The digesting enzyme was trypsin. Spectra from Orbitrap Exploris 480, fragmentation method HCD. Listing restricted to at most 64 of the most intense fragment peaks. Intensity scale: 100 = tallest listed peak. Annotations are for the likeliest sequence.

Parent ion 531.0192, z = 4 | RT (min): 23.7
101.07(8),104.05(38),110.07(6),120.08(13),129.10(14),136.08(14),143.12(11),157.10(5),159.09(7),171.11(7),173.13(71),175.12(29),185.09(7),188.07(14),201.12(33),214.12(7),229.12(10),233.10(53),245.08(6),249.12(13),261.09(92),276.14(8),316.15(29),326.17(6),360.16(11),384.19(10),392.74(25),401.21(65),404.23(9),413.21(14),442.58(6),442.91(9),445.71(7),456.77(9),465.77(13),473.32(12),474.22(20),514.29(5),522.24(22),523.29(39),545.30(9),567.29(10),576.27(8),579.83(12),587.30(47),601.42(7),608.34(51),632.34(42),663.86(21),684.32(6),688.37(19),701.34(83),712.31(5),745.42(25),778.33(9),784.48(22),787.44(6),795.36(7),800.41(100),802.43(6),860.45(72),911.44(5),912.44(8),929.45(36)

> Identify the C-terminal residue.
R = arginine.

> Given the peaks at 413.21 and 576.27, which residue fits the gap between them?
The spacing of 163.06 matches tyrosine (Y), whose residue mass is 163.06.

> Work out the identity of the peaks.
175.12 y1 +R, 473.32 y4 +GIK, 601.42 y5 +K, 465.77 y8²⁺ +EAE, 523.29 y9²⁺ +D, 579.83 y10²⁺ +L, 608.34 y11²⁺ +G, 912.44 y16²⁺, 185.09 b2 +SP, 413.21 b4 +LD, 576.27 b5 +Y, 778.33 b7 +SD, 784.48 y7-NH3, 392.74 y7-NH3²⁺, 456.77 y8-H2O²⁺, 514.29 y9-H2O²⁺, 663.86 y12-NH3²⁺, 157.10 a2, 326.17 internal PLD, 101.07 Imm-Q, 136.08 Imm-Y

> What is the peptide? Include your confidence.
SPLDYSDQGLDEAEKGIKR
Confidence in the match: 99%
Likely interfering peptide: MEVNWPER, 2+, precursor 530.75. Ions: 261.09 b2, 360.16 b3, 401.21 y3, 587.30 y4, 701.34 y5, 800.41 y6, 929.45 y7